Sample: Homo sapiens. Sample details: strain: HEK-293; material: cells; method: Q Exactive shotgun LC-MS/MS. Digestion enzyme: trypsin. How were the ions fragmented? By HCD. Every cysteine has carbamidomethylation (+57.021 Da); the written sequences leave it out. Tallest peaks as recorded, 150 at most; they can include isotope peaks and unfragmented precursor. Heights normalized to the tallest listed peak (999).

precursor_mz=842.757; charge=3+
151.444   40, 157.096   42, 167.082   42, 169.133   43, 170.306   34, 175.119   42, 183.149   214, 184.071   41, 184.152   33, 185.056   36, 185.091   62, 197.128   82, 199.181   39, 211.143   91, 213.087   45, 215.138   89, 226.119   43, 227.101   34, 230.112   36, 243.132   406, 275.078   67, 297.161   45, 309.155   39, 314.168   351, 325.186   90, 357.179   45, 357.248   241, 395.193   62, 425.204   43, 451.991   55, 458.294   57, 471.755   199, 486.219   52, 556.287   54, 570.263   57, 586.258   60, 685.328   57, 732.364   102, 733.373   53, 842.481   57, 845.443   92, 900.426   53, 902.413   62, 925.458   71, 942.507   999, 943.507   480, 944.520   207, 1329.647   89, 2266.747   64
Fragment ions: internal PS-CO (157.096); internal PS-H2O (167.082); internal LP-CO (183.149); internal LP-CO iso1 (184.152); internal PS (185.091); internal LP (211.143); internal DP (213.087); a2 (215.138); internal TQ (230.112); b2 (243.132); internal NC (275.078); b3 (314.168); internal PLN (325.186); y3 (357.248); y4 (458.294); y8++ (471.755); b5 (556.287); internal PLNCT (586.258); y6 (732.364); y6 iso1 (733.373); y7 (845.443); b8 (900.426); y8-NH3 (925.458); y8 (942.507); y8 iso1 (943.507); y12 (1329.647)
Peptide candidates:
#1 LEAIETQDPSLGCGLPLNCTPIK (high)
Chemical formula: C108H180N28O37S2
Share of listed intensity explained: 76%
Protein: Histone chaperone ASF1B (ASF1B, Q9NVP2)
Neutral mass: 2525.249 Da
Order taken from the database: L1-E2, I4-E5, T6-D8, P9-L11, G12-L15, N18-C19, P21-K23